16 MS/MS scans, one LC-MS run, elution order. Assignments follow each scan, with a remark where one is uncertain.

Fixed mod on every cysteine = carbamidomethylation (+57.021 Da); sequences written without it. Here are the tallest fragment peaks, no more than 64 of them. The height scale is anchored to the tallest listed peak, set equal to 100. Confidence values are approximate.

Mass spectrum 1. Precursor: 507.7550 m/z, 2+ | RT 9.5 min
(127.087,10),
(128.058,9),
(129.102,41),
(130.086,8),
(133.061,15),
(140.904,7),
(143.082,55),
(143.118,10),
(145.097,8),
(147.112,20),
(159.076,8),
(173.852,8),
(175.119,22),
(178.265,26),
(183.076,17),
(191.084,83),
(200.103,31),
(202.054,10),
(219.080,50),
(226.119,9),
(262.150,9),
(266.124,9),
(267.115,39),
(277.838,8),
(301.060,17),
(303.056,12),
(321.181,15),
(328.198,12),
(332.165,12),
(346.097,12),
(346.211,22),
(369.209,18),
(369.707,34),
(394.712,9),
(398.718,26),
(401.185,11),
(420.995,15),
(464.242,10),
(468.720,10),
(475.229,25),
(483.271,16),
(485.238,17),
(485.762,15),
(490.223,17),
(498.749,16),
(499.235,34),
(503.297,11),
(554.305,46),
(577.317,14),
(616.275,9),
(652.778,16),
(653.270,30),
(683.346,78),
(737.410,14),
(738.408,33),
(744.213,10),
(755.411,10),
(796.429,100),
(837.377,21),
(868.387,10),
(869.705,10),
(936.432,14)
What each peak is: 147.112 [y(1)], 346.211 [y(3)], 483.271 [y(4)], 554.305 [y(5)], 683.346 [y(6)], 796.429 [y(7)], 398.718 [y(7)^2+], 464.242 [y(8)^2+], 219.080 [b(2)], 332.165 [b(3)], 868.387 [b(8)], 129.102 [y(1)-18], 130.086 [y(1)-17], 328.198 [y(3)-18], 191.084 [a(2)], 498.749 [parent-18^2+], 499.235 [parent-17^2+], 200.103 [internal QA], 266.124 [internal HQ]
First choice: SMLEAHQAK
Confidence in the match: high
Theoretical neutral mass: 1013.4964 Da
Explained intensity: 48%
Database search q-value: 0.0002
Source protein: Stimulated by retinoic acid gene 6 protein-like (Stra6l, Q9DBN1)
Taxon: Mus musculus

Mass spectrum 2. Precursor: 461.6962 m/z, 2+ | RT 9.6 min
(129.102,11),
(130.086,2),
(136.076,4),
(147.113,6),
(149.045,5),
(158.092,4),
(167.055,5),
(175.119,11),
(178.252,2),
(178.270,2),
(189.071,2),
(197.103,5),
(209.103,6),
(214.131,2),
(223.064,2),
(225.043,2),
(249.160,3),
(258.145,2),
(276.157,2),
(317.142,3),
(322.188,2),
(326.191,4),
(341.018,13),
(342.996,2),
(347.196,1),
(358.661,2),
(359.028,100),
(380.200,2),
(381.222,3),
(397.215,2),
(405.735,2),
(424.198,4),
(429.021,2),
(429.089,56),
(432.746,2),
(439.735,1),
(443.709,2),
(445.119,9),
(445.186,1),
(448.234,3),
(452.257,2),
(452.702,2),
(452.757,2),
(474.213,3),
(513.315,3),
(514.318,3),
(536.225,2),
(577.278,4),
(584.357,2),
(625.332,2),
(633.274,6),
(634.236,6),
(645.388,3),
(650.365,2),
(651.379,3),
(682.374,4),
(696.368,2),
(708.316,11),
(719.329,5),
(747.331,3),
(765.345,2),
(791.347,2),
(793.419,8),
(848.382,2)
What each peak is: 175.119 [y(1)], 536.225 [y(4)], 633.274 [y(5)], 317.142 [y(5)^2+], 791.347 [y(7)], 189.071 [b(2)], 634.236 [b(6)], 158.092 [y(1)-17], 358.661 [y(6)-18^2+]
First choice: MGTPSCNR
Confidence in the match: fairly high
Theoretical neutral mass: 921.3797 Da
Explained intensity: 10%
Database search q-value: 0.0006
Source protein: DnaJ homolog subfamily B member 12 (Dnajb12, Q9QYI4)
Taxon: Mus musculus

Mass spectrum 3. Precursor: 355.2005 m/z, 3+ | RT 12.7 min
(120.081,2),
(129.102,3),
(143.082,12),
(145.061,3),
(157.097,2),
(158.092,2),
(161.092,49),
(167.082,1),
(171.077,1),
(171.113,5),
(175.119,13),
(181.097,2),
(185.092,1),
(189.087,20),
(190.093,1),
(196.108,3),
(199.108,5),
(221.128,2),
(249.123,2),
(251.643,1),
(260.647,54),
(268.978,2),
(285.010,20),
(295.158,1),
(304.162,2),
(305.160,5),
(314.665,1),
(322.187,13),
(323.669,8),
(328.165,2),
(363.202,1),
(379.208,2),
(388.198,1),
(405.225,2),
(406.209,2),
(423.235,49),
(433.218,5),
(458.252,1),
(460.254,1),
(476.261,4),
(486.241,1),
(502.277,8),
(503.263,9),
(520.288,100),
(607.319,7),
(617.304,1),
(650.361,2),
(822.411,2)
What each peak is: 650.361 [y(5)], 822.411 [y(7)], 129.102 [y(1)-18], 199.108 [b(4)-17^2+], 120.081 [imm. F]
First choice: KIGDAFREK
Confidence in the match: fairly high
Theoretical neutral mass: 1062.5822 Da
Explained intensity: 3%
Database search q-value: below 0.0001
Source protein: Alpha-aminoadipic semialdehyde dehydrogenase (Aldh7a1, Q9DBF1)
Taxon: Mus musculus

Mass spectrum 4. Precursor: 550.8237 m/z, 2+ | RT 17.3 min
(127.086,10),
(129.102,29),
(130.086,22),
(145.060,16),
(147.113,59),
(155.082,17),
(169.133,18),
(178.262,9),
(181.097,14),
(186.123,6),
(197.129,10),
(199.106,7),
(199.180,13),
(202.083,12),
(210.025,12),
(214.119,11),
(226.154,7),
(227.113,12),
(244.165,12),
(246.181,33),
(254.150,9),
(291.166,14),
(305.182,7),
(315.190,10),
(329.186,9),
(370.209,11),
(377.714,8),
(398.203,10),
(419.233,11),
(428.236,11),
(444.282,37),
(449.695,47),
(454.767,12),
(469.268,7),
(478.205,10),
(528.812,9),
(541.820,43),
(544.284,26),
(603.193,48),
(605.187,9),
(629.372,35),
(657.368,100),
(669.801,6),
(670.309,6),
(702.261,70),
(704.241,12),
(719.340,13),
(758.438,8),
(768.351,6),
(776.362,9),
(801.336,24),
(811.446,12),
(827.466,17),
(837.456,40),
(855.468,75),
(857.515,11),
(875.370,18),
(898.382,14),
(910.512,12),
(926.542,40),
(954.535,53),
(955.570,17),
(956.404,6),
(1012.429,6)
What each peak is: 147.113 [y(1)], 246.181 [y(2)], 444.282 [y(4)], 758.438 [y(7)], 857.515 [y(8)], 544.284 [b(5)], 657.368 [b(6)], 329.186 [b(6)^2+], 377.714 [b(7)^2+], 855.468 [b(8)], 428.236 [b(8)^2+], 954.535 [b(9)], 129.102 [y(1)-18], 130.086 [y(1)-17], 227.113 [b(2)-17], 837.456 [b(8)-18], 419.233 [b(8)-18^2+], 629.372 [a(6)], 926.542 [a(9)], 541.820 [parent-18^2+], 181.097 [internal PT-18], 199.106 [internal PT], 202.083 [internal SN]
First choice: SRVSNLPTVK
Confidence in the match: high
Theoretical neutral mass: 1099.6350 Da
Explained intensity: 54%
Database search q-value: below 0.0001
Source protein: Glutathione S-transferase A3 (Gsta3, P30115)
Taxon: Mus musculus

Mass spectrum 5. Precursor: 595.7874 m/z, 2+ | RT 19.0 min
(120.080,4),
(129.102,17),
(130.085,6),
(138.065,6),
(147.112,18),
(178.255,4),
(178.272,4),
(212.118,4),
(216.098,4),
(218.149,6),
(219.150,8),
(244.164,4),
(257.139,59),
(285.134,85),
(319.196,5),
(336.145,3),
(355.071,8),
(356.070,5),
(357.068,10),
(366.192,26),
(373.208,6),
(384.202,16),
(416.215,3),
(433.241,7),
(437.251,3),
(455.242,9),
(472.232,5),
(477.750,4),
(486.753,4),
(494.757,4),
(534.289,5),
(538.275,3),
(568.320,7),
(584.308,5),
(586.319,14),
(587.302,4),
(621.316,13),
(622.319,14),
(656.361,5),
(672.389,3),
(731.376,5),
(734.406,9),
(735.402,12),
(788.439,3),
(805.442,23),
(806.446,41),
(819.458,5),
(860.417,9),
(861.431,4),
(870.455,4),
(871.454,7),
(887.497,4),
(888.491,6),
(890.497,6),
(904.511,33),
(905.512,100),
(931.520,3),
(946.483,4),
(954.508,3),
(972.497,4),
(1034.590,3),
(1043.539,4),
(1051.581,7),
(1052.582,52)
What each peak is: 147.112 [y(1)], 373.208 [y(3)], 584.308 [y(5)], 731.376 [y(6)], 366.192 [y(6)^2+], 860.417 [y(7)], 494.757 [y(8)^2+], 538.275 [y(9)^2+], 129.102 [y(1)-18], 130.085 [y(1)-17], 120.080 [imm. F]
First choice: DSKEFPNPEK
Confidence in the match: fairly high
Theoretical neutral mass: 1189.5615 Da
Explained intensity: 13%
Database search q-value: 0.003
Further peaks fit a co-eluting peptide: HFVALSTNTAK (2+), giving 218.149 [y(2)], 285.134 [b(2)], 319.196 [y(3)], 384.202 [b(3)], 433.241 [y(4)], 455.242 [b(4)], 534.289 [y(5)], 734.406 [y(7)], 805.442 [y(8)], 904.511 [y(9)], 1051.581 [y(10)]

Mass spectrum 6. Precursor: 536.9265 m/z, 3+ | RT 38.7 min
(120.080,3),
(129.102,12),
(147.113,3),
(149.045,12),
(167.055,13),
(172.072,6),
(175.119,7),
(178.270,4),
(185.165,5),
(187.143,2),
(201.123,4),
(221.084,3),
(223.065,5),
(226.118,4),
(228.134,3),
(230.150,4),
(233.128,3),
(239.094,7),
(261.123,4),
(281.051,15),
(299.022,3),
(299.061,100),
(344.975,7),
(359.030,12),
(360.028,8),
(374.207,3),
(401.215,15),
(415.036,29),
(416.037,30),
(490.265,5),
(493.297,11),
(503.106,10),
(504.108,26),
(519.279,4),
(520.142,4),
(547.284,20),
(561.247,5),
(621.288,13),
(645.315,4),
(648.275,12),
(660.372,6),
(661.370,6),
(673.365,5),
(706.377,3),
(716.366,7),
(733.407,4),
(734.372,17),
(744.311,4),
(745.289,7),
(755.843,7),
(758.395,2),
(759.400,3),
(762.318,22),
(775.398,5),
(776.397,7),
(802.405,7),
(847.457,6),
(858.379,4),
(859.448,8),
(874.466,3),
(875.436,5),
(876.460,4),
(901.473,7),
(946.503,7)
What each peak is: 175.119 [y(1)], 401.215 [y(3)], 561.247 [y(4)], 648.275 [y(5)], 762.318 [y(6)], 621.288 [b(5)], 734.372 [b(6)], 847.457 [b(7)], 744.311 [y(6)-18], 745.289 [y(6)-17], 858.379 [y(7)-17], 716.366 [b(6)-18], 230.150 [a(2)], 706.377 [a(6)], 120.080 [imm. F]
First choice: KESEFLLNSCPER
Confidence in the match: high
Theoretical neutral mass: 1607.7614 Da
Explained intensity: 22%
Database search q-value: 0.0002
Source protein: IgG receptor FcRn large subunit p51 (Fcgrt, Q61559)
Taxon: Mus musculus
Further peaks fit a co-eluting peptide: TKPYIQVDIGGGQTK (3+), giving 147.113 [y(1)], 490.265 [b(4)], 547.284 [y(6)], 660.372 [y(7)], 775.398 [y(8)], 874.466 [y(9)]

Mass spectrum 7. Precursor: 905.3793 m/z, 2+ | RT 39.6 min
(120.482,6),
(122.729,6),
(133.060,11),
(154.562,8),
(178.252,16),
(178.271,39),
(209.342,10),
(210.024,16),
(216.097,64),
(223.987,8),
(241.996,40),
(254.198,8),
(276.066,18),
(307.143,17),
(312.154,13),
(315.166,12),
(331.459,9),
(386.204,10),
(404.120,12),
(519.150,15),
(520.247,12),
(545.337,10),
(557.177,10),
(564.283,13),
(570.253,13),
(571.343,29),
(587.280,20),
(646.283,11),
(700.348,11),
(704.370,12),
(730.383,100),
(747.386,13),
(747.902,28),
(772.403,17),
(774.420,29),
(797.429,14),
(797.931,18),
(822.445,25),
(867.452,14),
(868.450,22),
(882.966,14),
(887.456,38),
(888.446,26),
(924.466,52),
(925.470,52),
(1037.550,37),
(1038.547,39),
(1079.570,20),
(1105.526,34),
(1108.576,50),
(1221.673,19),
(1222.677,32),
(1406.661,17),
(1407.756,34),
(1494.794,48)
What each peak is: 307.143 [y(2)], 564.283 [y(4)], 774.420 [y(6)], 1105.526 [y(9)], 276.066 [b(2)], 404.120 [b(3)], 519.150 [b(4)]
First choice: DCQDWSDEPIKECK
Confidence in the match: fairly high
Theoretical neutral mass: 1808.7346 Da
Explained intensity: 11%
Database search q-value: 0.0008
Source protein: Low-density lipoprotein receptor (Ldlr, P35951)
Taxon: Mus musculus
Further peaks fit a co-eluting peptide: TNVSGGAIALGHPLGGSGSR (2+), giving 216.097 [b(2)], 315.166 [b(3)], 520.247 [y(6)], 587.280 [b(7)], 730.383 [y(8)], 924.466 [y(10)], 1037.550 [y(11)], 1221.673 [y(13)]

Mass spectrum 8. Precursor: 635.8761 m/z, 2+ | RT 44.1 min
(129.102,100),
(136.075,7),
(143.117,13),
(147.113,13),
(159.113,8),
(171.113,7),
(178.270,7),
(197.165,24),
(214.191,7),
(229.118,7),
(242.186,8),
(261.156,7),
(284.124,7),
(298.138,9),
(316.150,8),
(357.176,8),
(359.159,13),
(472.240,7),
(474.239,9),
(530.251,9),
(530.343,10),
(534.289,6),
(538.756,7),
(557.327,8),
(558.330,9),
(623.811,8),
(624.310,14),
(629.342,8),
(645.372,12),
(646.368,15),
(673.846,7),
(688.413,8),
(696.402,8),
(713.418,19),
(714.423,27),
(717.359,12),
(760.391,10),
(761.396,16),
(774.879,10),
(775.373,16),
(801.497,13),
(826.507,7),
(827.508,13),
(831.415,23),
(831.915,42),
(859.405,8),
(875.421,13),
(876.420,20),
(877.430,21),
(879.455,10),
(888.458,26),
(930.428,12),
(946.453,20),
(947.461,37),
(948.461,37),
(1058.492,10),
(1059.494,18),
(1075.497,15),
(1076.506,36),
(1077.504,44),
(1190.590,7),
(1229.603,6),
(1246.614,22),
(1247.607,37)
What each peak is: 714.423 [y(6)], 827.508 [y(7)], 557.327 [b(5)], 696.402 [y(6)-18]
First choice: SKVELKSVQPR
Confidence in the match: low
Not ruled out: KSVELKSVQPR (very low)
These differ by one swap of neighbours.
Further peaks fit a co-eluting peptide: KILDSVGIEADDDRLNK (3+), giving 147.113 [y(1)], 242.186 [b(2)], 261.156 [y(2)], 530.343 [y(4)], 645.372 [y(5)], 713.418 [b(7)], 760.391 [y(6)], 826.507 [b(8)], 875.421 [y(7)], 946.453 [y(8)], 1075.497 [y(9)]

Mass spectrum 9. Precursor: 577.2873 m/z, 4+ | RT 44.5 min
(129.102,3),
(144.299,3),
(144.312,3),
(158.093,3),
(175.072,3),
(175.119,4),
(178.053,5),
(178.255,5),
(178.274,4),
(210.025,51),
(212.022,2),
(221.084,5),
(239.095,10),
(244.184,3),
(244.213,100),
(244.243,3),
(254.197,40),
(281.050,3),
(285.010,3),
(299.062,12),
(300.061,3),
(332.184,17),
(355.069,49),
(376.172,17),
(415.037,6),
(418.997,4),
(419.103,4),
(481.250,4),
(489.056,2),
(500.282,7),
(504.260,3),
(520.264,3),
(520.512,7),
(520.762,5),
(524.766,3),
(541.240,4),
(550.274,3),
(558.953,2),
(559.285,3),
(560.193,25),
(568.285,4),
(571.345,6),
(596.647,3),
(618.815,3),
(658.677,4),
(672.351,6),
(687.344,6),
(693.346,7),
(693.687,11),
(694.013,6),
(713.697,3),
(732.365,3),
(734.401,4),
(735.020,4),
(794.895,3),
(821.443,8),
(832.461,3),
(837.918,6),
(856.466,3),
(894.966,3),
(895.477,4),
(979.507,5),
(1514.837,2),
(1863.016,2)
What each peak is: 175.119 [y(1)], 500.282 [y(4)], 856.466 [y(7)], 550.274 [y(9)^2+], 618.815 [y(10)^2+], 687.344 [y(11)^2+], 837.918 [y(14)^2+], 558.953 [y(14)^3+], 596.647 [y(15)^3+], 658.677 [y(16)^3+], 568.285 [b(5)-64], 158.093 [a(2)], 559.285 [y(14)^3+ isotope]
First choice: NAM(ox)WLSTIHHDQPMKPLDR
Confidence in the match: fairly high
Theoretical neutral mass: 2305.1096 Da
Explained intensity: 9%
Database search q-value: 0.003

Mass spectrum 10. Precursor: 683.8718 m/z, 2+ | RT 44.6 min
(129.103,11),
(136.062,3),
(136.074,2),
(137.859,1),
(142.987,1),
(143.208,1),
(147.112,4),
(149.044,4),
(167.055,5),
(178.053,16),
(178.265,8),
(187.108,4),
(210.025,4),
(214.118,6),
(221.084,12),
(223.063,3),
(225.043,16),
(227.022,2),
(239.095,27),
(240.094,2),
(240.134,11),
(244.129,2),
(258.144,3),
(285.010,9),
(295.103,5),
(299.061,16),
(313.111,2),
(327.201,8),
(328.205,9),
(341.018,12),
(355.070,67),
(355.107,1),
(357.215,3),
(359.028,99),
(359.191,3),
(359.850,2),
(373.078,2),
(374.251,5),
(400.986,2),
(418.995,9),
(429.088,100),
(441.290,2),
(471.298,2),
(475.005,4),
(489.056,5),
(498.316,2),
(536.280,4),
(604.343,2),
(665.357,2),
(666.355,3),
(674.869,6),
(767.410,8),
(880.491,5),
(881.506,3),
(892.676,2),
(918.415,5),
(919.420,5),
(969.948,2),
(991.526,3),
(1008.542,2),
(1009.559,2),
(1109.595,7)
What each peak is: 147.112 [y(1)], 604.343 [y(5)], 767.410 [y(6)], 880.491 [y(7)], 1008.542 [y(8)], 1109.595 [y(9)], 258.144 [b(2)], 359.191 [b(3)], 129.103 [y(1)-18], 991.526 [y(8)-17], 240.134 [b(2)-18], 674.869 [parent-18^2+], 136.074 [imm. Y]
First choice: EKTQIYCALLK
Confidence in the match: fairly high
Theoretical neutral mass: 1365.7326 Da
Explained intensity: 12%
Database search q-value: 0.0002
Source protein: Aldehyde oxidase 3 (Aox3, G3X982)
Taxon: Mus musculus

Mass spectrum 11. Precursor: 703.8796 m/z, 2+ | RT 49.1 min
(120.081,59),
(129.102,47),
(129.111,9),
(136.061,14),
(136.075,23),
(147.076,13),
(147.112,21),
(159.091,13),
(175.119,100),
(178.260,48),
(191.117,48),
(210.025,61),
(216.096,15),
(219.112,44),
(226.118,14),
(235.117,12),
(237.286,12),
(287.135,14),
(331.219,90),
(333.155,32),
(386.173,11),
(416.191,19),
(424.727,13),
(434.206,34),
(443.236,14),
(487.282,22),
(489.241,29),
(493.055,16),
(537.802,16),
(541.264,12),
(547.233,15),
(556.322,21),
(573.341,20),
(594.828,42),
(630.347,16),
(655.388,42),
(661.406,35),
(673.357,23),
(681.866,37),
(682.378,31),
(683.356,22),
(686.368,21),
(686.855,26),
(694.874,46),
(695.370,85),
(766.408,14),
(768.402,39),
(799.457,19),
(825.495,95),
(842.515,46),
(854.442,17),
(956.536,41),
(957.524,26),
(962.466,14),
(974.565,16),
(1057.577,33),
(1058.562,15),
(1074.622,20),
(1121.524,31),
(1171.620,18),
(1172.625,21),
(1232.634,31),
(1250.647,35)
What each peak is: 175.119 [y(1)], 331.219 [y(2)], 573.341 [y(4)], 842.515 [y(7)], 487.282 [y(8)^2+], 1074.622 [y(9)], 537.802 [y(9)^2+], 594.828 [y(10)^2+], 630.347 [y(11)^2+], 219.112 [b(2)], 333.155 [b(3)], 434.206 [b(4)], 1232.634 [b(11)], 443.236 [y(3)-17], 556.322 [y(4)-17], 655.388 [y(5)-17], 825.495 [y(7)-17], 956.536 [y(8)-17], 1057.577 [y(9)-17], 1171.620 [y(10)-17], 416.191 [b(4)-18], 547.233 [b(5)-18], 191.117 [a(2)], 694.874 [parent-18^2+], 695.370 [parent-17^2+], 216.096 [internal NT], 287.135 [internal ANT], 120.081 [imm. F], 1172.625 [y(10)-17 isotope]
First choice: FANTMGLVIERR
Confidence in the match: high
Theoretical neutral mass: 1405.7500 Da
Explained intensity: 58%
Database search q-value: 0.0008
Source protein: 3-hydroxyanthranilate 3,4-dioxygenase (Haao, Q78JT3)
Taxon: Mus musculus

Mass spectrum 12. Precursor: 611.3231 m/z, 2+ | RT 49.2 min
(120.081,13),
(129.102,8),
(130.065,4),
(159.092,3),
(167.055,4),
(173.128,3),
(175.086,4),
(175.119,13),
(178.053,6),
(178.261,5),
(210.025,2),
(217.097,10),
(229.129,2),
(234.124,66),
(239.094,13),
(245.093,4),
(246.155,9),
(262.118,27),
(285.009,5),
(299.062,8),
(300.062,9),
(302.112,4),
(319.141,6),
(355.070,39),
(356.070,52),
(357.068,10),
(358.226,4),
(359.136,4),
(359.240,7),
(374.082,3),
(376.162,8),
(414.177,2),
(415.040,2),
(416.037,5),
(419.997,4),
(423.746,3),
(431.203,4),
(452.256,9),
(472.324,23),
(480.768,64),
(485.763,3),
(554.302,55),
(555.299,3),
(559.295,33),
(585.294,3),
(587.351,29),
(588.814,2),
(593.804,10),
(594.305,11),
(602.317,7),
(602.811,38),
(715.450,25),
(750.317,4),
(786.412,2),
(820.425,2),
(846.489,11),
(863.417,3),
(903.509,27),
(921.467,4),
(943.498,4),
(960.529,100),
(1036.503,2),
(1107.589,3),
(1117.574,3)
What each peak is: 175.119 [y(1)], 246.155 [y(2)], 359.240 [y(3)], 472.324 [y(4)], 587.351 [y(5)], 715.450 [y(6)], 358.226 [y(6)^2+], 846.489 [y(7)], 423.746 [y(7)^2+], 903.509 [y(8)], 452.256 [y(8)^2+], 960.529 [y(9)], 480.768 [y(9)^2+], 1107.589 [y(10)], 554.302 [y(10)^2+], 262.118 [b(2)], 319.141 [b(3)], 376.162 [b(4)], 750.317 [b(7)], 863.417 [b(8)], 229.129 [y(2)-17], 943.498 [y(9)-17], 245.093 [b(2)-17], 302.112 [b(3)-17], 359.136 [b(4)-17], 234.124 [a(2)], 602.317 [parent-18^2+], 602.811 [parent-17^2+], 120.081 [imm. F]
First choice: NFGGMKDLIAR
Confidence in the match: high
Theoretical neutral mass: 1220.6336 Da
Explained intensity: 67%
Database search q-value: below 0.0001
Source protein: Cytochrome P450 2F2 (Cyp2f2, P33267)
Taxon: Mus musculus

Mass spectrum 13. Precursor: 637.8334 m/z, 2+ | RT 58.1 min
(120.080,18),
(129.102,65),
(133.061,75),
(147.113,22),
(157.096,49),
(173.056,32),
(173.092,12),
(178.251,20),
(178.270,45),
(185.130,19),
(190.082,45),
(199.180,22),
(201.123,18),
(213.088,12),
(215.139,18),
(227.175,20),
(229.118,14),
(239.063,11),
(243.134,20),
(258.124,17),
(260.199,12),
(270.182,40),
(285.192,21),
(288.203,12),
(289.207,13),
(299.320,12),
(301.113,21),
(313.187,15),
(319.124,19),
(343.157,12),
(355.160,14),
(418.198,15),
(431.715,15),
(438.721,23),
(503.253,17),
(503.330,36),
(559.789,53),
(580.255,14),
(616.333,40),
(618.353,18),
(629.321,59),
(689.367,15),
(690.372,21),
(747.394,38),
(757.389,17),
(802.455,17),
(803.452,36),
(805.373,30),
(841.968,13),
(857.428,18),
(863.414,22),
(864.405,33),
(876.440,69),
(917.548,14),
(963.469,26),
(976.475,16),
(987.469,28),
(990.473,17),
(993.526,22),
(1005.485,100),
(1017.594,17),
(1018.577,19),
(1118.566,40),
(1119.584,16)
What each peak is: 288.203 [y(2)], 689.367 [y(6)], 1005.485 [y(8)], 503.253 [y(8)^2+], 1118.566 [y(9)], 559.789 [y(9)^2+], 157.096 [b(2)], 270.182 [b(3)], 757.389 [b(7)], 987.469 [b(9)], 129.102 [a(2)], 629.321 [parent-17^2+], 301.113 [internal NGE]
First choice: GVIRCNGETLR
Confidence in the match: fairly high
Theoretical neutral mass: 1273.6561 Da
Explained intensity: 31%
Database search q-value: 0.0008
Source protein: Sp110 nuclear body protein (Sp110, Q8BVK9)
Taxon: Mus musculus

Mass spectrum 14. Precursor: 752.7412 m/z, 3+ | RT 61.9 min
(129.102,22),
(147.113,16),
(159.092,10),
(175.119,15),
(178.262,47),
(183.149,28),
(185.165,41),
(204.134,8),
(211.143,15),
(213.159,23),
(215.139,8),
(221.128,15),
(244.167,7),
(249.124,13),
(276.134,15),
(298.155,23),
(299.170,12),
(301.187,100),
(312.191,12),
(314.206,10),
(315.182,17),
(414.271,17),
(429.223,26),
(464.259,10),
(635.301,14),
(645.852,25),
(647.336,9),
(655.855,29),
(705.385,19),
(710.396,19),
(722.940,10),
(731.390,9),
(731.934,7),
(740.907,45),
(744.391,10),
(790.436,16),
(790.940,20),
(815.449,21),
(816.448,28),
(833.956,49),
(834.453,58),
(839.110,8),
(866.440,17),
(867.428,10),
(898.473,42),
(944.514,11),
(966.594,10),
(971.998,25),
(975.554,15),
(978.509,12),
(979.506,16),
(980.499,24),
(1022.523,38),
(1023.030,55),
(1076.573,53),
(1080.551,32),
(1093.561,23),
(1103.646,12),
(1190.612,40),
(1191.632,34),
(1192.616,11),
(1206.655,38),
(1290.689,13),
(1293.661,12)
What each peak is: 175.119 [y(1)], 655.855 [y(11)^2+], 705.385 [y(12)^2+], 740.907 [y(13)^2+], 790.436 [y(14)^2+], 833.956 [y(15)^2+], 898.473 [y(16)^2+], 971.998 [y(17)^2+], 1022.523 [y(18)^2+], 213.159 [b(2)], 314.206 [b(3)], 1293.661 [y(11)-17], 647.336 [y(11)-17^2+], 185.165 [a(2)], 790.940 [y(14)^2+ isotope], 834.453 [y(15)^2+ isotope], 1023.030 [y(18)^2+ isotope]
First choice: LVTFESVAVPLQQGAEQQRR
Confidence in the match: fairly high
Theoretical neutral mass: 2255.2022 Da
Explained intensity: 35%
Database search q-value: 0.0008
Source protein: Protein transport protein Sec31A (Sec31a, Q3UPL0)
Taxon: Mus musculus

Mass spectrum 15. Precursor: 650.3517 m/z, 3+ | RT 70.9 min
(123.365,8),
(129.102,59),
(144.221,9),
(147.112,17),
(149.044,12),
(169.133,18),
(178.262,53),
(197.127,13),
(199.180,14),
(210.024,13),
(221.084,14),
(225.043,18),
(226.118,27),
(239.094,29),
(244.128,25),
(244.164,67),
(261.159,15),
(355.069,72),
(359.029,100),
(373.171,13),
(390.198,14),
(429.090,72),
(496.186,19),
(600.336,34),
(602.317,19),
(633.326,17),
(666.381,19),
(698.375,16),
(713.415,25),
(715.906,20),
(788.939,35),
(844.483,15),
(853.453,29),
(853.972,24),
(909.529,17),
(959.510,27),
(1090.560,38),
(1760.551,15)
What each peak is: 147.112 [y(1)], 844.483 [y(7)], 959.510 [y(8)], 1090.560 [y(9)], 602.317 [y(10)^2+], 788.939 [y(13)^2+], 853.453 [y(14)^2+], 244.128 [b(2)], 373.171 [b(3)], 633.326 [b(5)], 129.102 [y(1)-18], 698.375 [y(6)-18], 226.118 [b(2)-18], 390.198 [internal EFL]
First choice: DKEFLILMDKINENVK
Confidence in the match: high
Theoretical neutral mass: 1948.0339 Da
Explained intensity: 33%
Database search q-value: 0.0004
Source protein: Cytochrome P450 2C29 (Cyp2c29, Q64458)
Taxon: Mus musculus

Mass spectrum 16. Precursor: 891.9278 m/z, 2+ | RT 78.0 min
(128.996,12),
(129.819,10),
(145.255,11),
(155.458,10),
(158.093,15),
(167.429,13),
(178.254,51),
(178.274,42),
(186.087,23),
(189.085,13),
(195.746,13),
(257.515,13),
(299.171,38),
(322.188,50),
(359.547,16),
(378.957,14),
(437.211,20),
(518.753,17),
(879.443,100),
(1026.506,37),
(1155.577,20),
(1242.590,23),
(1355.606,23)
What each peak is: 322.188 [y(2)], 437.211 [y(3)], 879.443 [y(7)], 1026.506 [y(8)], 186.087 [b(2)], 299.171 [b(3)], 158.093 [a(2)]
First choice: NALENSQFPTIMDFR
Confidence in the match: fairly high
Theoretical neutral mass: 1781.8407 Da
Explained intensity: 48%
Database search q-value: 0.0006
Source protein: Apolipoprotein B-100 (Apob, E9Q414)
Taxon: Mus musculus

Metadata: Biological source: Mus musculus. 80S monosomes isolated; proteins extracted in urea buffer, trypsin digested, desalted on tC18 Sep-Pak; nanoLC (Easy-nLC 1200, PepMap C18 trap and 25 cm analytical column) coupled to Orbitrap Fusion Lumos. Recorded for this sample: material: liver; time: adult; extract: 80S ribosome (monosome) proteins. The peptides come from proteins digested with trypsin. Setup: Orbitrap Fusion Lumos, HCD.